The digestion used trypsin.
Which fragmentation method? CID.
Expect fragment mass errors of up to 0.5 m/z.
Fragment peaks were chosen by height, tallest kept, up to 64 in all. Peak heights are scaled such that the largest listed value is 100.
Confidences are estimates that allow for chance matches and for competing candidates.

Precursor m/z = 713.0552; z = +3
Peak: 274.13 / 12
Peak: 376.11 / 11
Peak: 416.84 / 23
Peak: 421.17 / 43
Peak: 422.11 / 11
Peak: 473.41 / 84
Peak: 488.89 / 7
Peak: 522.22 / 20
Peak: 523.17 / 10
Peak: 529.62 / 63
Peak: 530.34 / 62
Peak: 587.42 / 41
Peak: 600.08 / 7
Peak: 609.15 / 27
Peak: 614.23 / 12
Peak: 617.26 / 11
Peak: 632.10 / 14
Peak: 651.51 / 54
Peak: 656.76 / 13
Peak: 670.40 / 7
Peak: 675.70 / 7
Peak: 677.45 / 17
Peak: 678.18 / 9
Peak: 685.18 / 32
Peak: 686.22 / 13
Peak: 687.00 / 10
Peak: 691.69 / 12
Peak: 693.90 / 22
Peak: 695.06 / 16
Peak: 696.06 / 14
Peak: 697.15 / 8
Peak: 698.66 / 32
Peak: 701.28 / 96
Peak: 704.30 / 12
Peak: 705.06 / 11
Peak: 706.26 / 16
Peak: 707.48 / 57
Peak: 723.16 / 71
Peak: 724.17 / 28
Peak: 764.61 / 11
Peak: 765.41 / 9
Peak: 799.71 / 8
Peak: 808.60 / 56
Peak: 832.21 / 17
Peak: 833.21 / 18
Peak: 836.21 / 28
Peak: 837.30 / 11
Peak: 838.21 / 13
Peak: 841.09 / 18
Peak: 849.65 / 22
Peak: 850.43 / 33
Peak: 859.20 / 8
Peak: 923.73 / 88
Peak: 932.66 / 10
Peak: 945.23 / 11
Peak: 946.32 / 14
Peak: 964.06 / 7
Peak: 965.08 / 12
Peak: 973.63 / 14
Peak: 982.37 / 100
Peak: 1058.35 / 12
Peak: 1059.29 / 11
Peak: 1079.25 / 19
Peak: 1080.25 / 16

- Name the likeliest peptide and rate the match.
    [+229.1629]-DQLVM[+15.9949]LLDQINSTFVR - confident

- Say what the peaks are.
  274.13 = y(2); 421.17 = y(3); 422.11 = y(3) iso1; 522.22 = y(4); 587.42 = b(8) 2+; 609.15 = y(5); 651.51 = b(9) 2+; 685.18 = b(4); 686.22 = b(4) iso1; 698.66 = b(10)-H2O 2+; 723.16 = y(6); 724.17 = y(6) iso1; 764.61 = b(11) 2+; 808.60 = b(12) 2+; 832.21 = b(5); 833.21 = y(14) 2+; 836.21 = y(7); 837.30 = y(7) iso1; 932.66 = b(14) 2+; 945.23 = b(6); 964.06 = y(8); 982.37 = b(15) 2+; 1058.35 = b(7); 1079.25 = y(9); 1080.25 = y(9) iso1